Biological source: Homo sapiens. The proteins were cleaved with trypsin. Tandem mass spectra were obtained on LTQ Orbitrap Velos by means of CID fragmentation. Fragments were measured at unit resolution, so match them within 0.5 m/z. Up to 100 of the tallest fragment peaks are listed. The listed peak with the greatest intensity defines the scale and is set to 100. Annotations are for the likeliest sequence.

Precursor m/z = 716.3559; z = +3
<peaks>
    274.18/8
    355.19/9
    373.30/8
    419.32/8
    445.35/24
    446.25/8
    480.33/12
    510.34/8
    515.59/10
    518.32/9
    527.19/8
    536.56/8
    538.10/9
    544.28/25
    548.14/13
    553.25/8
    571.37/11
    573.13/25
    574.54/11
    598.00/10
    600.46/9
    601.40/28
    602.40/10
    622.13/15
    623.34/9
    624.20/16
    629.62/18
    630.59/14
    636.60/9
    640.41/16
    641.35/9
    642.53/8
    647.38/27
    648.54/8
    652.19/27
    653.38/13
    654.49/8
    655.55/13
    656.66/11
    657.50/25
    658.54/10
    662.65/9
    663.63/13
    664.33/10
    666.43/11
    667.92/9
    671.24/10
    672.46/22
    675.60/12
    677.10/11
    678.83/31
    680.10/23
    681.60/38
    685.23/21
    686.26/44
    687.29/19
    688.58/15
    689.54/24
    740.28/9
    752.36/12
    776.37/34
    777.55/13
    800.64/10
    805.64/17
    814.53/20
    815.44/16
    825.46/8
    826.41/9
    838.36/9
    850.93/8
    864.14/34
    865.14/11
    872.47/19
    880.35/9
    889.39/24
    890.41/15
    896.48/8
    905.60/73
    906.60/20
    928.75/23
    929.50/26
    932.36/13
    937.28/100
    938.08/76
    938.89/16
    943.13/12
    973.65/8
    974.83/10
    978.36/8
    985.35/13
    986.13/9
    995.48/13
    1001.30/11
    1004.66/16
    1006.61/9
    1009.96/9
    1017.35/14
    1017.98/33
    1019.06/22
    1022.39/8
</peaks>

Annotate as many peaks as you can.
937.28 -> y15²⁺, 686.26 -> b5 or b11²⁺, 864.14 -> y14²⁺, 776.37 -> y6, 1017.98 -> y16²⁺, 678.83 -> y16³⁺, 647.38 -> y5, 889.39 -> y7, 814.53 -> y13²⁺, 872.47 -> b14²⁺ or y7-NH3, 890.41 -> y7+i, 777.55 -> y6+i, 518.32 -> y4, 648.54 -> y5+i, 274.18 -> b2 or y2-NH3

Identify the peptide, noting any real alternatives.
LC[+57.0215]M[+15.9949]VR[+10.0083]PC[+57.0215]EADLEENIK[+8.0142]K[+8.0142] (high)

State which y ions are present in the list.
y4, y5, y6, y7, y13, y14, y15 and y16.

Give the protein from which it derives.
CCN family member 2 (CCN2, P29279), residues 236 to 252.

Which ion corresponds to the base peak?
mz=937.28; ion=y15²⁺; description=the last 15 residues (MVRPCEADLEENIKK), charge 2+